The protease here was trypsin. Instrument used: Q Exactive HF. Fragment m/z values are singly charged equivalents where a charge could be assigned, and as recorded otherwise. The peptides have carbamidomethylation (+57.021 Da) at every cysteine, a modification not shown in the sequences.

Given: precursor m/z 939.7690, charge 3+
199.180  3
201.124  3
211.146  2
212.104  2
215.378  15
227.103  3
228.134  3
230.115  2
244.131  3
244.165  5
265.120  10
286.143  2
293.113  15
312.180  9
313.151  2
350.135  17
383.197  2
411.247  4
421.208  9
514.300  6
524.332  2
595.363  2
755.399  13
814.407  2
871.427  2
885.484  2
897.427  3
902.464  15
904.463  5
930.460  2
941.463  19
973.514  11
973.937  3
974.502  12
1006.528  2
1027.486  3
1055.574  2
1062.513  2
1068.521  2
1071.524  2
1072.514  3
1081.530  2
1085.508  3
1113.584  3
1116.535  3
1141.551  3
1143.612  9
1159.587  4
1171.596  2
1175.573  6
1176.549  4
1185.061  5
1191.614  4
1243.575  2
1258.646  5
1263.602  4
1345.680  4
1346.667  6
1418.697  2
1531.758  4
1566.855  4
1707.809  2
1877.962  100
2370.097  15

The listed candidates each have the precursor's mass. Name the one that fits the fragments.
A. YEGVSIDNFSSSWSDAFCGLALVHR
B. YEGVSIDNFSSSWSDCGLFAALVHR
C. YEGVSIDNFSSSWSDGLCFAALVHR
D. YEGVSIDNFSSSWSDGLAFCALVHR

D, which is YEGVSIDNFSSSWSDGLAFCALVHR. In terms of matched b and y ions, the counts are 13 for A, 13 for B, 14 for C and 16 for D.

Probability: 99%
Assignments:
350.135 b3
902.464 y7
293.113 b2
755.399 y6
973.514 y8
265.120 a2
312.180 y2
1143.612 y10
1258.646 y11
1185.061 y21++
411.247 y3
1531.758 y13
1176.549 y21-NH3++
1345.680 y12
244.131 GVS internal
1027.486 y18++
1141.551 y20++
524.332 y4
286.143 EGV internal
595.363 y5